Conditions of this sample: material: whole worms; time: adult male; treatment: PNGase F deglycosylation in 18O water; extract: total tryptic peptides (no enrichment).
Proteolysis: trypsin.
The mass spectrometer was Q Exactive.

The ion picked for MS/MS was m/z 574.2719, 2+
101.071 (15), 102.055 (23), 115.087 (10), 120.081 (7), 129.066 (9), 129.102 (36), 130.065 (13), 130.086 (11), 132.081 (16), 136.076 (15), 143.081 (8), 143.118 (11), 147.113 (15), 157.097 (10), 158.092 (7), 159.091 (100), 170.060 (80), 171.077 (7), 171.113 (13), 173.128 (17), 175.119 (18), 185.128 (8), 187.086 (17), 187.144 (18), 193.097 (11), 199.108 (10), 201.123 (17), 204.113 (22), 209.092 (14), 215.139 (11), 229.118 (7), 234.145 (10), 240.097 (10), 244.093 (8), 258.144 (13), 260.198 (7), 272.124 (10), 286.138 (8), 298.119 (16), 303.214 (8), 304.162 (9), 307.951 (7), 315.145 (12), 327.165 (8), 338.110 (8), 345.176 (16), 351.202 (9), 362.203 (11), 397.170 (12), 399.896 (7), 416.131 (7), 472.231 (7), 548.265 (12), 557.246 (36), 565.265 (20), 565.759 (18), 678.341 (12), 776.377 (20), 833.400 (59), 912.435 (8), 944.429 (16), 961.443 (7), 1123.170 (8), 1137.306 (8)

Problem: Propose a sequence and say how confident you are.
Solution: WQGLDADQSK
Confidence: very strong

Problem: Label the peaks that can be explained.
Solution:
101.071  imm. Q
129.102  y1-H2O
130.086  y1-NH3
147.113  y1
159.091  imm. W
234.145  y2
286.138  GLD internal
298.119  b2-NH3
315.145  b2
345.176  y3-NH3
362.203  y3
472.231  y9-H2O²⁺
548.265  y5
565.265  precursor-H2O²⁺
565.759  precursor-NH3²⁺
776.377  y7
833.400  y8
944.429  y9-NH3

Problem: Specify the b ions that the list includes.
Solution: b2.

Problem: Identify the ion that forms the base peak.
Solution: Identity of m/z 159.091: imm. W - the immonium ion of tryptophan.

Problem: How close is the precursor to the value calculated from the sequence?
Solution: The calculated m/z equals 574.2726; accordingly, the error equals -1.1 ppm.

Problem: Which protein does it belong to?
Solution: Fibronectin type III domain containing protein (Bm4801, A0A4E9F3V9), residues 2845 to 2854.